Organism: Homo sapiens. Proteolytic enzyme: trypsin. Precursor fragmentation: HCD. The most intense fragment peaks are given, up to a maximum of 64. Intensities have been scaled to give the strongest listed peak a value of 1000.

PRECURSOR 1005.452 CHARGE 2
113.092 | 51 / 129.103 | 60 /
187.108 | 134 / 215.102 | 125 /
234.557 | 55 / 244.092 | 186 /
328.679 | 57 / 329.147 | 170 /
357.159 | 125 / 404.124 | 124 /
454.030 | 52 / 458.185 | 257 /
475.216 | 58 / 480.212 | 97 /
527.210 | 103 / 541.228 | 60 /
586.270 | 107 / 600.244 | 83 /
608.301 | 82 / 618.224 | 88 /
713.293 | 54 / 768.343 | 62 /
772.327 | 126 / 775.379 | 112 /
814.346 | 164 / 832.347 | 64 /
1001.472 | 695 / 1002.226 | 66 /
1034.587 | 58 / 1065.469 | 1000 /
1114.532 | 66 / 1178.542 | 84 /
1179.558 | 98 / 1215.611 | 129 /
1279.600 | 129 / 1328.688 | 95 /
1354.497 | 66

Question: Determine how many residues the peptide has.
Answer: It contains 17 residues.

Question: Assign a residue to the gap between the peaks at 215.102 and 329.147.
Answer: The interval measures 114.045 and matches asparagine (N), residue mass 114.043.

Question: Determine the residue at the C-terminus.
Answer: It is lysine (K).

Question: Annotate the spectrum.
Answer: 129.103 [y1-18], 187.108 [a2], 215.102 [b2], 244.092 [int. NE], 329.147 [b3], 404.124 [int. NEC(cam)], 458.185 [b4], 480.212 [y4], 608.301 [y5], 618.224 [b5], 713.293 [b6-18], 768.343 [y6], 775.379 [y7-64], 814.346 [b7-18], 832.347 [b7], 1001.472 [y9-64], 1065.469 [y9], 1178.542 [y10], 1279.600 [y11], 1328.688 [y12-64]

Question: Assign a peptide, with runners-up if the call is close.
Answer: DVNEC(cam)LTIPEAC(cam)KGEM(ox)K 99%

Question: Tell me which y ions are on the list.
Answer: y4, y5, y6, y9, y10 and y11.

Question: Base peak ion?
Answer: m/z 1065.469 is y9: the last 9 residues (PEACKGEMK), charge 1+.